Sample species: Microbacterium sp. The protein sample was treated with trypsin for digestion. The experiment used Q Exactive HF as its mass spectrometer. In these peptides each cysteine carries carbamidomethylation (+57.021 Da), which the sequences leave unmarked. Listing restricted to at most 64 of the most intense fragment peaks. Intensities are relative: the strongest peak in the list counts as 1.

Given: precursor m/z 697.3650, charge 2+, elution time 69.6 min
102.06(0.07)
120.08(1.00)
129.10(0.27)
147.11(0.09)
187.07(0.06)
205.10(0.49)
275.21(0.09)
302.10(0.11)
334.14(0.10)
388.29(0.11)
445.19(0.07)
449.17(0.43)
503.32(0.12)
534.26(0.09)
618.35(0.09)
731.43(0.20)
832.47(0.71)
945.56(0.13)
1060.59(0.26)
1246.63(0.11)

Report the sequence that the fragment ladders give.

The 2+ precursor ion, m/z 697.3650, has neutral mass 1392.715 Da.

y series, read from the C-terminus, starting from water plus a proton (19.018):
y1 147.11: +128.09 = K
y2 275.21: +128.10 = K
y3 388.29: +113.08 = L/I
y4 503.32: +115.03 = D
y5 618.35: +115.03 = D
y6 731.43: +113.08 = L/I
y7 832.47: +101.04 = T
y8 945.56: +113.09 = L/I
y9 1060.59: +115.03 = D
Subtracting the last y ion from MH+: 333.13 = maybe F + W, or M(+15.99) + W; order not shown

Beginning at a proton (1.007), read the b ions from the N-terminus:
b2 205.10: +204.09 = maybe F + G; order not shown
b3 334.14: +129.04 = E
b4 449.17: +115.03 = D

Putting the steps together: [204.09 Da]EDLTLDDLKK. This is not a full sequence. Mass does not tell L from I, so L stands for either.

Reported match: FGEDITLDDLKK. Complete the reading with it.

The gap of 204.09 is FG, calculated 204.090.
Whole peptide: calculated 1392.714 Da, measured 1392.715.

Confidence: 99%
Identified fragments: 102.06 (imm E); 120.08 (imm F); 129.10 (y1-H2O+); 147.11 (y1+); 187.07 (int. GE); 205.10 (b2+); 275.21 (y2+); 302.10 (int. GED); 334.14 (b3+); 388.29 (y3+); 445.19 (int. TLDD); 449.17 (b4+); 503.32 (y4+); 618.35 (y5+); 731.43 (y6+); 832.47 (y7+); 945.56 (y8+); 1060.59 (y9+)